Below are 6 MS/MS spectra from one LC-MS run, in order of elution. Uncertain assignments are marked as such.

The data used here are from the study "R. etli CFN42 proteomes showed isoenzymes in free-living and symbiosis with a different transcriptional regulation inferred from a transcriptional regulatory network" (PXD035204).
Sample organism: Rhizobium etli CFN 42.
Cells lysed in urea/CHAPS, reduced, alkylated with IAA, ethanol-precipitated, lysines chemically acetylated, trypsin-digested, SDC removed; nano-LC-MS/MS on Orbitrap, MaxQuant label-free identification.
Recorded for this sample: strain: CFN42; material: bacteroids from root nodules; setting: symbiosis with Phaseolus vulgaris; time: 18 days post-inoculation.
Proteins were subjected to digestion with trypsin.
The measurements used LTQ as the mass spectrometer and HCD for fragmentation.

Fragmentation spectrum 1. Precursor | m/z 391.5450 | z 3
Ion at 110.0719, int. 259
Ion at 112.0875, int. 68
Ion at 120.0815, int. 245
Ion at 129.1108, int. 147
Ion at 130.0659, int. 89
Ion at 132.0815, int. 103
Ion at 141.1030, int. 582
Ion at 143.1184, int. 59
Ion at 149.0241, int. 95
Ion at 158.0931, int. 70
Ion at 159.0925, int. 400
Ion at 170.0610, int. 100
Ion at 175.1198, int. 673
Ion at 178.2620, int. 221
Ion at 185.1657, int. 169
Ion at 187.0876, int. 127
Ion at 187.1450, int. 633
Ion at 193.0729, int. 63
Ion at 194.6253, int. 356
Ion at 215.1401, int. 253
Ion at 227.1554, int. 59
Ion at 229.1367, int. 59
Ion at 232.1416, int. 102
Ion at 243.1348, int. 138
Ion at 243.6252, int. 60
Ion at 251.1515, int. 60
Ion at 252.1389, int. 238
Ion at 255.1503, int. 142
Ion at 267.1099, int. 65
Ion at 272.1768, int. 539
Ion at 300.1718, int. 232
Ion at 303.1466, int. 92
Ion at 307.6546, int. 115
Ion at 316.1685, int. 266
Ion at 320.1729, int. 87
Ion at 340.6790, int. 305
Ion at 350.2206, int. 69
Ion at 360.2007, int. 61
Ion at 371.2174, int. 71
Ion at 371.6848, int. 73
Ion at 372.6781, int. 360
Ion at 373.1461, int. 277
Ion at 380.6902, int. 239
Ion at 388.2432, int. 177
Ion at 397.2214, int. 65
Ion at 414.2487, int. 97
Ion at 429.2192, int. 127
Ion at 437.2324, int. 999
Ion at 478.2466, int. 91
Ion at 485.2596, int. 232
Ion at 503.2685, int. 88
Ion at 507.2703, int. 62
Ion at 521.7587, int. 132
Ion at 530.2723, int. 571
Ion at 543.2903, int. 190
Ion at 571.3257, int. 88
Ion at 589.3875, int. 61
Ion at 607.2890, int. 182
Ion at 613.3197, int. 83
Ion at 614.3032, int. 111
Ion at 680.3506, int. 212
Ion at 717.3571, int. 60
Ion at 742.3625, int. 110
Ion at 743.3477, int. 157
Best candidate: IWLEQN[Deamidated]GRR
P(correct): 99%
Other possibilities: -
Fragment annotation: 112.0875 -> imm. R-NH3, 158.0931 -> y1-NH3+, 159.0925 -> imm. W, 175.1198 -> y1+, 194.6253 -> y3++, 215.1401 -> LE-CO internal, 243.1348 -> LE internal, 243.6252 -> y4-NH3++, 252.1389 -> y4++, 272.1768 -> a2+, 300.1718 -> b2+, 307.6546 -> y5-NH3++, 316.1685 -> y5++, 371.2174 -> y3-NH3+, 371.6848 -> y6-H2O++, 380.6902 -> y6++, 388.2432 -> y3+, 437.2324 -> y7++, 485.2596 -> y4-H2O+, 503.2685 -> y4+, 521.7587 -> y8-NH3++, 530.2723 -> y8++, 614.3032 -> y5-NH3+, 742.3625 -> y6-H2O+, 743.3477 -> y6-NH3+

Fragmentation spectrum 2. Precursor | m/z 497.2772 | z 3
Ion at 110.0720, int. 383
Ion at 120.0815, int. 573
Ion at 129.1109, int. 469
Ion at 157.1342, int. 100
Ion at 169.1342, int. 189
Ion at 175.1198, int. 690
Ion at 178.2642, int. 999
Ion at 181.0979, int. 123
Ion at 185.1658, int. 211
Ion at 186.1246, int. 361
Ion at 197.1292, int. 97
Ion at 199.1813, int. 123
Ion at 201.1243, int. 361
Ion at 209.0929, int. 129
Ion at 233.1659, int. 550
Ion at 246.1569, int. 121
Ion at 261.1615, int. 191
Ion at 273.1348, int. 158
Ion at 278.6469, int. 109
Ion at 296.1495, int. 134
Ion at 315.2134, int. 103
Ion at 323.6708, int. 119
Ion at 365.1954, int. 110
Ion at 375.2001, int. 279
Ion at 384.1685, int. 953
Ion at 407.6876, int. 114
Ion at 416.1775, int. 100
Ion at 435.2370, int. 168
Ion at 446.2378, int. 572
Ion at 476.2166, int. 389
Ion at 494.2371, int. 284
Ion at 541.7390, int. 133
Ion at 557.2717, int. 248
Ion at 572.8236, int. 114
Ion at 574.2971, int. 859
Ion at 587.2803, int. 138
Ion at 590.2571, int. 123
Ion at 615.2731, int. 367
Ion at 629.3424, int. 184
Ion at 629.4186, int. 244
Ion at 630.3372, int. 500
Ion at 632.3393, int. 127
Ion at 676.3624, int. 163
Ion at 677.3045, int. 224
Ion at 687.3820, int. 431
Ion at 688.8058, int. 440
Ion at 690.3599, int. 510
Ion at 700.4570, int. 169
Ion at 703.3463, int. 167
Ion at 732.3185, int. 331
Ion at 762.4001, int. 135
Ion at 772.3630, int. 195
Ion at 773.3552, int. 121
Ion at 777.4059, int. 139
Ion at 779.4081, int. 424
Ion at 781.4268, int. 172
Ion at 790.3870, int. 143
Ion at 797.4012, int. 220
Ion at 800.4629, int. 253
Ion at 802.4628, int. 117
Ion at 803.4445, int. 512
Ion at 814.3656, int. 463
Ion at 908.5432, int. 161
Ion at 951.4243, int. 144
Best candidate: VHQQ[Deamidated]PVLIQAAER
P(correct): 90%
Other possibilities: VHQ[Deamidated]QPVLIQAAER [10%]
The fragments leave the site open.
Fragment annotation under the best match: 110.0720 -> imm. H, 175.1198 -> y1+, 278.6469 -> y5-H2O++, 296.1495 -> b5++, 365.1954 -> b3+, 375.2001 -> y3+, 446.2378 -> y4+, 494.2371 -> b4+, 557.2717 -> y5-NH3+, 574.2971 -> y5+, 687.3820 -> y6+, 690.3599 -> b6+, 800.4629 -> y7+, 803.4445 -> b7+

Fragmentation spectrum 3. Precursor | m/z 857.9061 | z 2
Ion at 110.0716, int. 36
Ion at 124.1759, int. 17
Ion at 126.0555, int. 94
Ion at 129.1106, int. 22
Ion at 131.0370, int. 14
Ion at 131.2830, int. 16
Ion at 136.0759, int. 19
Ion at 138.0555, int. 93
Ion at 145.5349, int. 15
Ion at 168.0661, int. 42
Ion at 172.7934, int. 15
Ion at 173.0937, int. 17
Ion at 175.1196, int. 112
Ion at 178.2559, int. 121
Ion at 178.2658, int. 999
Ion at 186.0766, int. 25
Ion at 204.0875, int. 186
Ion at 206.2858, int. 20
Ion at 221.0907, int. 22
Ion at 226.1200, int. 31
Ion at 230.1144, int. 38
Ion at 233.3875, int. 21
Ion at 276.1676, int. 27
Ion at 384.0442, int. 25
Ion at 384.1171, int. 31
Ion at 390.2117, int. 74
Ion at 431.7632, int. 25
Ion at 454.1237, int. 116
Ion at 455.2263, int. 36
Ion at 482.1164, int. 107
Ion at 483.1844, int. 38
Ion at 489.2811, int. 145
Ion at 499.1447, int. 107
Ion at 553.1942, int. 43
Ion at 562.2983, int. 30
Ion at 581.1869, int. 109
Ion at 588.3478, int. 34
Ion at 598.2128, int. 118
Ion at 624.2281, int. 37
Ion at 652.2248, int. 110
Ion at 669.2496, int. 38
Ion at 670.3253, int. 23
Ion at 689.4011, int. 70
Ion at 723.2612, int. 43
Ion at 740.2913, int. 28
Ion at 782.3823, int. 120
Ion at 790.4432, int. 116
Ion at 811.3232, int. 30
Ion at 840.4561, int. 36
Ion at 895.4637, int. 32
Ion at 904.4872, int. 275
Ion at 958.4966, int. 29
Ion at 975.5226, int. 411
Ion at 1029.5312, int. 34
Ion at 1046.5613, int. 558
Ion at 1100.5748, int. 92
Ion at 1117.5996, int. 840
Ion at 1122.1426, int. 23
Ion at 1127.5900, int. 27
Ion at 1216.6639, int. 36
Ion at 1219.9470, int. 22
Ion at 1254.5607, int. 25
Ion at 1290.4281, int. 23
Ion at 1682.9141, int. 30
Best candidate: DDNGN[Ammonia-loss]VAAANTTVVNTR
P(correct): 65%
Other possibilities: DDN[Ammonia-loss]GNVAAANTTVVNTR [5%]
The fragments leave the site open.
Fragment annotation under the best match: 175.1196 -> y1+, 276.1676 -> y2+, 384.1171 -> b4-H2O+, 390.2117 -> y3+, 482.1164 -> b5-NH3+, 489.2811 -> y4+, 499.1447 -> b5+, 581.1869 -> b6-NH3+, 588.3478 -> y5+, 598.2128 -> b6+, 652.2248 -> b7-NH3+, 669.2496 -> b7+, 689.4011 -> y6+, 723.2612 -> b8-NH3+, 740.2913 -> b8+, 790.4432 -> y7+, 811.3232 -> b9+, 904.4872 -> y8+, 958.4966 -> y9-NH3+, 975.5226 -> y9+, 1029.5312 -> y10-NH3+, 1046.5613 -> y10+, 1100.5748 -> y11-NH3+, 1117.5996 -> y11+, 1216.6639 -> y12+

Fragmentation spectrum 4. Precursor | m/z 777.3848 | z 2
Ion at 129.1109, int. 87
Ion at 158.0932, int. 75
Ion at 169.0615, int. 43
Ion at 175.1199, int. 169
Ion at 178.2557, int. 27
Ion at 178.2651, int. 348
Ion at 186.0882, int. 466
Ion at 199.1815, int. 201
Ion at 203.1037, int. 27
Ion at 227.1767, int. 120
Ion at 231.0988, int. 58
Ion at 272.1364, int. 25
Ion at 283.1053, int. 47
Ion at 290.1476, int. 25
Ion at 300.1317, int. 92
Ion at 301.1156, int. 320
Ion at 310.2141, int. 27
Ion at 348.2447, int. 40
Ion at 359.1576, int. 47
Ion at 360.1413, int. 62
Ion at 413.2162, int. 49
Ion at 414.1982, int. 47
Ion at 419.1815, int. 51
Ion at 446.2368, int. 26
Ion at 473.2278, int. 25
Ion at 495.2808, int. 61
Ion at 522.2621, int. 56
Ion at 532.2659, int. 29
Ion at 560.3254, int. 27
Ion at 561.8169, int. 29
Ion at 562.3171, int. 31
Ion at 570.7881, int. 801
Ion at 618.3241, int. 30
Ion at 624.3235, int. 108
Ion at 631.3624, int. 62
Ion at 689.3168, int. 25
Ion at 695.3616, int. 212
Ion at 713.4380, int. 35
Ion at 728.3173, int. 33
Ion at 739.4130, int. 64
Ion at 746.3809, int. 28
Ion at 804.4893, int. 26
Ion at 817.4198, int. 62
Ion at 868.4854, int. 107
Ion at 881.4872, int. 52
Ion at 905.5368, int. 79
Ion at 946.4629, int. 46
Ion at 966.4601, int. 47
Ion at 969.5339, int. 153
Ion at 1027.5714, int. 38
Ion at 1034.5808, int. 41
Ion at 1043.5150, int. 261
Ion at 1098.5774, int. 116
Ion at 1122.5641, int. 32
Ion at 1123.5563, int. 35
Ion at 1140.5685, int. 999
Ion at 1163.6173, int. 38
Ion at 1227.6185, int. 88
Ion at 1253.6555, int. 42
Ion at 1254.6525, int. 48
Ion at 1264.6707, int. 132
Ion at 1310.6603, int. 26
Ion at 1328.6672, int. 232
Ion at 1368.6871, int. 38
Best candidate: NAN[Deamidated]LPPEAQATGVDR
P(correct): 99%
Other possibilities: -
Fragment annotation: 158.0932 -> a2+, 169.0615 -> b2-NH3+, 175.1199 -> y1+, 186.0882 -> b2+, 272.1364 -> y2-H2O+, 283.1053 -> b3-H2O+, 290.1476 -> y2+, 301.1156 -> b3+, 414.1982 -> b4+, 446.2368 -> y4+, 522.2621 -> y10++, 570.7881 -> y11++, 618.3241 -> y6+, 746.3809 -> y7+, 817.4198 -> y8+, 946.4629 -> y9+, 1043.5150 -> y10+, 1122.5641 -> y11-H2O+, 1140.5685 -> y11+, 1253.6555 -> y12+, 1254.6525 -> y12+ iso1, 1368.6871 -> y13+

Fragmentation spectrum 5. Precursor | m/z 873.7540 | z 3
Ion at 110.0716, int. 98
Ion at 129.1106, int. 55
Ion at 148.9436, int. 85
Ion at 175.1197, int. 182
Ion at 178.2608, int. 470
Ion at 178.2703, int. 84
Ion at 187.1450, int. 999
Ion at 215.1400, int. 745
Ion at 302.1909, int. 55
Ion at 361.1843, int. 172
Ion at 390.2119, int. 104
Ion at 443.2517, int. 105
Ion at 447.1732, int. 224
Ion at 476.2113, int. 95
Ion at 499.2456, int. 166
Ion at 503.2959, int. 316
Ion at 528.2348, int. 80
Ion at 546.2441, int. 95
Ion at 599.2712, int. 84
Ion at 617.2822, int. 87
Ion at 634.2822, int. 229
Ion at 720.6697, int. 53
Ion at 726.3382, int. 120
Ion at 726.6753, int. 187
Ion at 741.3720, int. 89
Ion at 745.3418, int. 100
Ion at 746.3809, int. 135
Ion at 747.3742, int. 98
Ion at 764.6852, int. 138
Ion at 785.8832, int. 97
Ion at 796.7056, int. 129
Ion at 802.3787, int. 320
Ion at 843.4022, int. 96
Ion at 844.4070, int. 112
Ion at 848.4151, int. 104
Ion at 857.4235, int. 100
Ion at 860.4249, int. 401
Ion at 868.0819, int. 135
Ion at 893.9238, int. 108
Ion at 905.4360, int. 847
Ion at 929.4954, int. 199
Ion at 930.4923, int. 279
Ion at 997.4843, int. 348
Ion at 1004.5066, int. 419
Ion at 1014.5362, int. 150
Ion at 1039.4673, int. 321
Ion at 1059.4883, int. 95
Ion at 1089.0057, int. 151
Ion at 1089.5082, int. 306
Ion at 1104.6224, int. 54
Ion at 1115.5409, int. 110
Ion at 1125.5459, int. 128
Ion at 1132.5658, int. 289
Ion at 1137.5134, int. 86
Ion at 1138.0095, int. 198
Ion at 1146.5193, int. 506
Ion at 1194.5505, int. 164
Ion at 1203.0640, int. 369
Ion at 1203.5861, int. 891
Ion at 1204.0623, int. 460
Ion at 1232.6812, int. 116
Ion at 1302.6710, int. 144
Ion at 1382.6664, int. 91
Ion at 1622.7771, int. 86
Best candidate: TLIDVN[Ammonia-loss]GHTDSTGSLQHNQDLSQR
P(correct): 70%
Other possibilities: -
Fragment annotation: 110.0716 -> imm. H, 175.1197 -> y1+, 187.1450 -> a2+, 215.1400 -> b2+, 390.2119 -> y3+, 443.2517 -> b4+, 499.2456 -> y8++, 503.2959 -> y4+, 746.3809 -> y6+, 764.6852 -> y21+++, 785.8832 -> y14++, 802.3787 -> y22+++, 843.4022 -> y15++, 860.4249 -> y7+, 868.0819 -> precursor-NH3+++, 893.9238 -> y16++, 997.4843 -> y8+, 1039.4673 -> y19++, 1089.0057 -> y20++, 1089.5082 -> y20++ iso1, 1125.5459 -> y9+, 1137.5134 -> y21-H2O++, 1138.0095 -> y21-NH3++, 1146.5193 -> y21++, 1194.5505 -> y22-NH3++, 1203.0640 -> y22++, 1622.7771 -> b16+

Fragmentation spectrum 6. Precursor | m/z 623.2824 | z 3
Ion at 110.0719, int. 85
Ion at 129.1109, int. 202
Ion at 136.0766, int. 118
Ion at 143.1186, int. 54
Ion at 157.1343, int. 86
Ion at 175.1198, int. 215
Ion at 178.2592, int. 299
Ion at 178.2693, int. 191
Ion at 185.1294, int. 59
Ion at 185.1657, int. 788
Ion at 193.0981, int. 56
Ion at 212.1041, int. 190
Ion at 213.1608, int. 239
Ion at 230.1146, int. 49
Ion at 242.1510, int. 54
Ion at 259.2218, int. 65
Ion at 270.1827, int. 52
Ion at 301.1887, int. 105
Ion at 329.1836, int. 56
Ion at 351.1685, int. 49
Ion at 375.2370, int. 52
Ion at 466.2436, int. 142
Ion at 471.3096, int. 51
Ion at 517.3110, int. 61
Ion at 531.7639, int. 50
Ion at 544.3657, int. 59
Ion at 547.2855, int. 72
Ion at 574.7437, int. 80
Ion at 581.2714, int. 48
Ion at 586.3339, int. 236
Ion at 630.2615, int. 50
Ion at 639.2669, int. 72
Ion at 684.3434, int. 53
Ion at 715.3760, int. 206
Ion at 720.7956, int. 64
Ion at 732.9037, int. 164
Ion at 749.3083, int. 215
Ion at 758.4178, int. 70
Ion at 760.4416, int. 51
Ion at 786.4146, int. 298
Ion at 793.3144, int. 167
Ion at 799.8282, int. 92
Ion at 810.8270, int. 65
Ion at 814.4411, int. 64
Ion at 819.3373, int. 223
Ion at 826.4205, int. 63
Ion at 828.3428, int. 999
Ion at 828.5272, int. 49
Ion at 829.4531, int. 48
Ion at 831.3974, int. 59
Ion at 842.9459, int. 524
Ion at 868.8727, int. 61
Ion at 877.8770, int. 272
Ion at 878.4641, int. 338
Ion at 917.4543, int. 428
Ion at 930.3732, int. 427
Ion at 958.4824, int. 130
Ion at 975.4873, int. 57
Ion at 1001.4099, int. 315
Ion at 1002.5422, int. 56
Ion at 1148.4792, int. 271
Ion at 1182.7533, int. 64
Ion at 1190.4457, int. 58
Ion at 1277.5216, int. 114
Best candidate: IVGTGYEFAHN[Ammonia-loss]DDYQR
P(correct): 75%
Other possibilities: -
Fragment annotation: 110.0719 -> imm. H, 136.0766 -> imm. Y, 175.1198 -> y1+, 185.1657 -> a2+, 213.1608 -> b2+, 270.1827 -> b3+, 466.2436 -> y3+, 574.7437 -> y9++, 581.2714 -> y4+, 630.2615 -> y10-H2O++, 639.2669 -> y10++, 720.7956 -> y11++, 749.3083 -> y12++, 793.3144 -> y6+, 799.8282 -> y13++, 819.3373 -> y14-H2O++, 828.3428 -> y14++, 868.8727 -> y15-H2O++, 877.8770 -> y15++, 930.3732 -> y7+, 1001.4099 -> y8+, 1148.4792 -> y9+, 1277.5216 -> y10+